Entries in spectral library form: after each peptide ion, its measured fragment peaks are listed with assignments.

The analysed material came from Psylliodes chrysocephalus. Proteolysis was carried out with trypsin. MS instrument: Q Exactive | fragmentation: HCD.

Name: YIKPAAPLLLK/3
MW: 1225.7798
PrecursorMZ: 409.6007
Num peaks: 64
86.097 585 imm L/I
104.053 58
115.087 61
120.081 303
129.102 460 y1-18
130.086 133 y1-17
136.076 668 imm Y
143.118 55
146.063 57
147.044 43
147.113 267 y1
169.097 49
175.119 176
183.149 214
185.165 138
187.144 96 y3(2+)
199.181 65
211.144 301
217.082 41
217.134 164
227.176 68
240.134 116 internal PAA
242.186 55 y2-18
244.165 73
245.129 103
249.160 482 a2
260.197 198 y2
267.148 195
273.176 78
277.154 124 b2
278.158 141
292.212 454 y5(2+)
294.181 60
295.143 62
296.170 118
297.191 47 internal KPA
308.693 123
323.206 53
324.228 228 internal PLL
340.234 130
352.690 999
368.229 164 internal KPAA
371.216 46 b7(2+)
373.281 167 y3
375.232 42
377.205 48
403.232 43
411.776 72 y8(2+)
437.311 59 internal PLLL
460.250 287
475.825 40 y9(2+)
486.364 151 y4
490.305 67
509.307 44
573.336 50 b5
583.416 299 y5
603.387 50
605.330 44
607.320 405
644.380 92 b6
646.312 48
654.442 44
704.373 272
822.544 102 y8
Assignment confidence: 99%